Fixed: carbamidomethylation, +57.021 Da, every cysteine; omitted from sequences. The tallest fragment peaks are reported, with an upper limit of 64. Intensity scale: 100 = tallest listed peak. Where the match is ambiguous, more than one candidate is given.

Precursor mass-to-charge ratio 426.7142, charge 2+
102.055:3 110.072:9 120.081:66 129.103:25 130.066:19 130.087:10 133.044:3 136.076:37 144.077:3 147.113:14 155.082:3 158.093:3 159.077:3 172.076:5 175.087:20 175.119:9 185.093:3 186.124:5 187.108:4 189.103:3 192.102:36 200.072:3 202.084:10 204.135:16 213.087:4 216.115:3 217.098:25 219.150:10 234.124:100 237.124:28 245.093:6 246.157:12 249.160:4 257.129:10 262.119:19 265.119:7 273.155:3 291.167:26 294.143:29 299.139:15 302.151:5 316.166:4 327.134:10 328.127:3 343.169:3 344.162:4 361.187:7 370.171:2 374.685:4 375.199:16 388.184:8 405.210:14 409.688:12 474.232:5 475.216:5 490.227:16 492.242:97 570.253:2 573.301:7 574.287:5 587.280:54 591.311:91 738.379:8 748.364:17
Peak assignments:
120.081 F immonium
129.103 y1-H2O
130.087 y1-NH3
147.113 y1
186.124 y2-H2O
187.108 y2-NH3
202.084 internal-SN
204.135 y2
234.124 a2
245.093 b2-NH3
262.119 b2
273.155 y3-H2O
291.167 y3
344.162 b3-NH3
361.187 b3
388.184 y4-NH3
405.210 y4
474.232 y5-H2O
475.216 y5-NH3
492.242 y5
573.301 y6-H2O
574.287 y6-NH3
591.311 y6
738.379 y7
Candidate: NFVSNSGK
Conf.: high
Other candidates: none in contention
Molecular formula: C36H57N11O13
Precursor error: +0.1 ppm
Residues the ladder does not order: none

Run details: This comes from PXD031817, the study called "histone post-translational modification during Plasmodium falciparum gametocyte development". In terms of species, the sample is from Plasmodium falciparum 3D7. The sample: strain: 3D7; material: gametocytes; extract: acid-extracted histones, in-gel digest. The proteins were cleaved with trypsin. The mass spectrometer used for acquisition was Q Exactive Plus.